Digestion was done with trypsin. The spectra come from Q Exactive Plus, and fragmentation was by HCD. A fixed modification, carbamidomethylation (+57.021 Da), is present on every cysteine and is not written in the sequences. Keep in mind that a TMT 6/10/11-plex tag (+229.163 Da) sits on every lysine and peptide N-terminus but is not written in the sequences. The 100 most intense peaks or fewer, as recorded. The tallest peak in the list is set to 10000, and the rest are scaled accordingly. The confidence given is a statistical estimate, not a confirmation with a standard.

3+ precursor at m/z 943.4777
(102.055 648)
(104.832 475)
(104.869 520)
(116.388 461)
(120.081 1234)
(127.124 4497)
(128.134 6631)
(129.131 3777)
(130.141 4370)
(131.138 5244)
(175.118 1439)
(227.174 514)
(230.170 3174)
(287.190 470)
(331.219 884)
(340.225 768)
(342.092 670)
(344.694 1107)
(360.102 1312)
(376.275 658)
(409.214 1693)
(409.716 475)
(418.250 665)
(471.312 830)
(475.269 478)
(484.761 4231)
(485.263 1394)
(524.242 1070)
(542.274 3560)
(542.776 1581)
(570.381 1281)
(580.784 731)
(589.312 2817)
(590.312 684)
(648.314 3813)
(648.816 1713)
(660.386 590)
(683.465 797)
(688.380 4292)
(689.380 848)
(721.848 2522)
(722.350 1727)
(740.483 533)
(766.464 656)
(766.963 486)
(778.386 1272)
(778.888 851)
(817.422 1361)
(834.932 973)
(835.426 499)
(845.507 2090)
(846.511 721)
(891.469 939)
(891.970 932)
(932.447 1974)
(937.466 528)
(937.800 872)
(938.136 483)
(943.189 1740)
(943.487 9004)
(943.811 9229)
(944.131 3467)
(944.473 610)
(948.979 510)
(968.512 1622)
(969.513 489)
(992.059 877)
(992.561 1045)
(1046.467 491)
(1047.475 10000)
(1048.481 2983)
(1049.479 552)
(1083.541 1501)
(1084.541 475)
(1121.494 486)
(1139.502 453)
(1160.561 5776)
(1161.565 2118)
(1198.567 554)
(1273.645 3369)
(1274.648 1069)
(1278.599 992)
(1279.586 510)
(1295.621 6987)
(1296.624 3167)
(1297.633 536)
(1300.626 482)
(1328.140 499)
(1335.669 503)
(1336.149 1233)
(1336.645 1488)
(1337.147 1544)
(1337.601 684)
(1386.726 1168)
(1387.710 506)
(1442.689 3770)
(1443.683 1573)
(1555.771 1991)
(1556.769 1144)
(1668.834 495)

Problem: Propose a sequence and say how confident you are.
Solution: TSGNVEDDLIIFPDDCEFKR 0.99

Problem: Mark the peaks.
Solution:
  102.06 imm E
  120.08 imm F
  127.12 tag reporter
  128.13 tag reporter
  129.13 tag reporter
  130.14 tag reporter
  131.14 tag reporter
  175.12 y1
  227.17 int. LI
  230.17 tag ion
  331.22 b1
  340.23 y3^2+
  342.09 int. EDD-H2O
  360.10 int. EDD
  418.25 b2
  475.27 b3
  484.76 y5^2+
  485.26 y5^2+ 13C
  542.27 y6^2+
  542.78 y6^2+ 13C
  589.31 b4
  590.31 b4 13C
  648.31 y8^2+
  648.82 y8^2+ 13C
  660.39 a5
  688.38 b5
  689.38 b5 13C
  721.85 y9^2+
  722.35 y9^2+ 13C
  778.39 y10^2+
  778.89 y10^2+ 13C
  817.42 b6
  834.93 y11^2+
  891.47 y12^2+
  891.97 y12^2+ 13C
  932.45 b7
  937.47 precursor-H2O^3+
  937.80 precursor-H2O^3+ 13C
  938.14 precursor-H2O^3+ 13C2
  948.98 y13^2+
  968.51 y5
  969.51 y5 13C
  1047.48 b8
  1048.48 b8 13C
  1049.48 b8 13C2
  1083.54 y6
  1084.54 y6 13C
  1160.56 b9
  1161.57 b9 13C
  1198.57 y7
  1273.65 b10
  1274.65 b10 13C
  1278.60 y8-NH3
  1295.62 y8
  1296.62 y8 13C
  1297.63 y8 13C2
  1386.73 b11
  1442.69 y9
  1443.68 y9 13C
  1555.77 y10
  1556.77 y10 13C

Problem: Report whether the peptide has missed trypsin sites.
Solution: No cut occurred after K19, so the count is 1.